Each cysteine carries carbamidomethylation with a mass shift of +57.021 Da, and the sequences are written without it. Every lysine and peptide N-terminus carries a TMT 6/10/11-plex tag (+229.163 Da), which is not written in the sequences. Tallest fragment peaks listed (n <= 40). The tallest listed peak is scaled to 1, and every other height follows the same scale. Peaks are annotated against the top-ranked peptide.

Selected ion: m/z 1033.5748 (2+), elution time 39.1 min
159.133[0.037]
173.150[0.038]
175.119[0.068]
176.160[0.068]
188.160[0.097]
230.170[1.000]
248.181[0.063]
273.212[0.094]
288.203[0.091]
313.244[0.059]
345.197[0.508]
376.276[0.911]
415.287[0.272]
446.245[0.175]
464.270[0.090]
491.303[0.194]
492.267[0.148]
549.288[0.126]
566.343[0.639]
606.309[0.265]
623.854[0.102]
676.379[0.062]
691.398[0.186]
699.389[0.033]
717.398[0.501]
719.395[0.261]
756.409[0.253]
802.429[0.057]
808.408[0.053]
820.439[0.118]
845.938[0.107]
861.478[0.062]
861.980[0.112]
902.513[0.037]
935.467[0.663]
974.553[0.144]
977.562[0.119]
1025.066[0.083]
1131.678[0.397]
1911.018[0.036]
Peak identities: y(1) 376.276; y(2) 491.303; y(4) 717.398; y(6) 1131.678; y(6)^2 566.343; y(7)^2 623.854; y(12)^2 861.478; b(1) 345.197; b(2) 492.267; b(3) 549.288; b(4) 606.309; b(5) 719.395; b(6) 820.439; b(7) 935.467; b(12)^2 845.938; y(4)-H2O 699.389; b(6)-H2O 802.429; a(2) 464.270; a(5) 691.398; precursor-NH3^2 1025.066; internal GK 415.287; intact tag 230.170; y(12)^2 M+1 861.980
Proposed peptides:
  DFGGITN(+0.98)GKPEDK	confident, 99%
Mods: deamidation on N7 | Mass error: +2.4 ppm | Matched intensity: 82% | Bonds covered: 10 of 12 | Precursor neutral mass: 2065.135 Da | Order not shown by the fragments: G8-K9, P10-E11

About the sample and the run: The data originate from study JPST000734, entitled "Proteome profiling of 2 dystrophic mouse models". Derived from Mus musculus. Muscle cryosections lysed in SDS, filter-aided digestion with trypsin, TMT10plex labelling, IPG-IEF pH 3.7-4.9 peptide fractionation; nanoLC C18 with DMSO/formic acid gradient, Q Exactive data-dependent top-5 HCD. Experimental condition: strain: C57BL/6 background; material: tibialis anterior muscle; health: mixed: healthy and Duchenne muscular dystrophy models; time: 16 weeks of age; multiplexed genotypes: wild type, mdx, mdx52 (3 mice each); fraction: IEF fraction 21. Enzyme: trypsin. Run on Q Exactive, fragmented with HCD.